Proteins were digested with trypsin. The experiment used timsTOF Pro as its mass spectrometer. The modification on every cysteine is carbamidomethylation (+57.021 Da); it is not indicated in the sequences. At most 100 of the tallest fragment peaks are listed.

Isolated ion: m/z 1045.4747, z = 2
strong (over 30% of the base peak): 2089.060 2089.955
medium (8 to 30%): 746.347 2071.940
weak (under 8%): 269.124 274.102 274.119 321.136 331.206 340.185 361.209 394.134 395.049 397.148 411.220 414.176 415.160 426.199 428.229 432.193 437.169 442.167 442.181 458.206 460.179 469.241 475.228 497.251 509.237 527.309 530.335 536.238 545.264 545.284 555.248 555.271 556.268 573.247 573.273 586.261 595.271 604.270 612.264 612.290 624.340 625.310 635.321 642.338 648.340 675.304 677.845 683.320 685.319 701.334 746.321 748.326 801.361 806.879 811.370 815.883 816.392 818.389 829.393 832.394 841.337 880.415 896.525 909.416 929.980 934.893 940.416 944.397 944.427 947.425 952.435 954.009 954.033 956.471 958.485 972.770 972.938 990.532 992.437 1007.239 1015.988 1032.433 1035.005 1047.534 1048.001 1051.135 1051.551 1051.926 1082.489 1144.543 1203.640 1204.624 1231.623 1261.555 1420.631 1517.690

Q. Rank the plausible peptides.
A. EGSWLGAQDSLEAAAEDGQR
Estimated confidence: 99%
Runners-up: none

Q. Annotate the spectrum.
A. b3 = 274.102 | internal WLGA = 428.229 | b4-H2O = 442.167 | y4-NH3 = 458.206 | b4 = 460.179 | y4 = 475.228 | b5-H2O = 555.248 | b5 = 573.273 | y5-H2O = 586.261 | y5 = 604.270 | y6 = 675.304 | b7-H2O = 683.320 | b7 = 701.334 | y7 = 746.347 | y16-H2O++ = 806.879 | b8-H2O = 811.370 | y16++ = 815.883 | b8 = 829.393 | b9 = 944.397 | y18++ = 952.435 | b11 = 1144.543 | y12 = 1261.555 | y15 = 1517.690 | prec = 2089.955

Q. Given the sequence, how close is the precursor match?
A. Using the theoretical m/z of 1045.4747, one obtains an error of 0.0 ppm.